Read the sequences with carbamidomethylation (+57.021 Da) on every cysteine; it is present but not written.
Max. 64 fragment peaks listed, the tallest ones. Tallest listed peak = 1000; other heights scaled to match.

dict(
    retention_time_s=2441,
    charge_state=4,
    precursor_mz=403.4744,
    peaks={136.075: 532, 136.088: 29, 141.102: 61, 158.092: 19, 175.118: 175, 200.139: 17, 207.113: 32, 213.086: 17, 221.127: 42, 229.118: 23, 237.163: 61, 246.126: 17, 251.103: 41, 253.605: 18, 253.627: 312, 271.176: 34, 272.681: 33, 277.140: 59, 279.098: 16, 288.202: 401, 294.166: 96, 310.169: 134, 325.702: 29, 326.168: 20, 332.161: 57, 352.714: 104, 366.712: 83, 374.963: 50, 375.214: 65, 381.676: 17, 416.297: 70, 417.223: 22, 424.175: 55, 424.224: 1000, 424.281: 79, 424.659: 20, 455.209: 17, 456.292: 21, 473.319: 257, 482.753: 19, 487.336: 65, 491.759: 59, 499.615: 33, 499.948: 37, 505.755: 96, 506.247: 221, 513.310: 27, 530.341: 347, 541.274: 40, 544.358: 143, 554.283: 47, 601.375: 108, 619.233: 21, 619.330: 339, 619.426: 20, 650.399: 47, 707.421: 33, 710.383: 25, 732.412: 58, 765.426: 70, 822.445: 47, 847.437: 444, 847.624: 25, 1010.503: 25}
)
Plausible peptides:
* HRPDLIDYAK(+114.04)LR: 99%
Mods: a diglycine remnant of ubiquitin on K10
Bonds covered: 9 of 11
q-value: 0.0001
Order not shown by the fragments: H1-R2, P3-D4
What each peak is: y_1 175.12, y_2 288.20, y_3 530.34, y_4 601.38, b_2 294.17, b_4 506.25, b_4++ 253.63, b_5 619.33, b_5++ 310.17, b_5+++ 207.11, b_6 732.41, b_6++ 366.71, b_7 847.44, b_7++ 424.22, b_8 1010.50, b_8++ 505.76, b_9++ 541.27, y_1-NH3 158.09, y_2-NH3 271.18, y_3-NH3 513.31, b_2-NH3 277.14, PD internal 213.09, DL internal 229.12, DY-CO internal 251.10, DY internal 279.10, PDL internal 326.17, PDLID internal 554.28, Imm-Y 136.08

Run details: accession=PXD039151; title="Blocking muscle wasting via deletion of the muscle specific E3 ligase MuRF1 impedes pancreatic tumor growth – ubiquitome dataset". The sample is from Mus musculus. Recorded for this sample: material: tibialis anterior muscle (pooled); extract: diGly (K-ε-GG) ubiquitin remnant peptide enrichment. The protease here was trypsin. Instrument: Orbitrap Fusion Lumos; fragmentation: HCD.